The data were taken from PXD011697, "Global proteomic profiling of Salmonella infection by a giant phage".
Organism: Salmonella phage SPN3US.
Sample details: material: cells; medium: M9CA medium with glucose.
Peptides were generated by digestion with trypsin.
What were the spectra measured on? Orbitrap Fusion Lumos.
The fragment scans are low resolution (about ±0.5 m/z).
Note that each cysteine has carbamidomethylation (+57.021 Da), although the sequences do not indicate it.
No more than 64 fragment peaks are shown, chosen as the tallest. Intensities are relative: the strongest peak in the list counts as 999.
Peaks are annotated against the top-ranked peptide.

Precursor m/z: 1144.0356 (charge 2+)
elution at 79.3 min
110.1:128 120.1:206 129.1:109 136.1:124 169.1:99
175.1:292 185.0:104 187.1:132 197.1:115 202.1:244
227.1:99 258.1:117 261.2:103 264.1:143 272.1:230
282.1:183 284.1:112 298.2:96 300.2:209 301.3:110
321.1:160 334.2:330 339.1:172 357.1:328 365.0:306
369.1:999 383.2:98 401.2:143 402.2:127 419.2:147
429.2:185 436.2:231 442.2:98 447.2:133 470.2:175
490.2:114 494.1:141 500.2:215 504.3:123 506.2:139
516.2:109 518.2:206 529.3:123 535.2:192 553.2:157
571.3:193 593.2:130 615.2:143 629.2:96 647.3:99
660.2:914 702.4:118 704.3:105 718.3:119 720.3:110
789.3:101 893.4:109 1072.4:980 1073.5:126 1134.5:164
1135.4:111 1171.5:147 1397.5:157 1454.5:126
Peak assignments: 120.1 [imm(F)], 129.1 [y1-H2O], 136.1 [imm(Y)], 185.0 [b2-NH3], 202.1 [b2], 365.0 [b3 or y3], 419.2 [b4-NH3], 436.2 [b4], 494.1 [y4], 518.2 [b5-NH3], 535.2 [b5], 593.2 [y5], 660.2 [y11++], 789.3 [b8-NH3], 893.4 [y8], 1171.5 [y10]
Sequence: SNYAVTGLYFYDNSVVEM[Oxidation]AK (probable, 90%)
Theoretical neutral mass: 2286.0515 Da; Precursor mass error: +2.3 ppm; Explained intensity: 28%; Bond coverage: 8 of 19; Precursor neutral mass: 2286.057 Da; Residues the ladder does not order: S1-N2, Y3-A4, T6-Y9, Y11-D12, N13-V15, E17-K20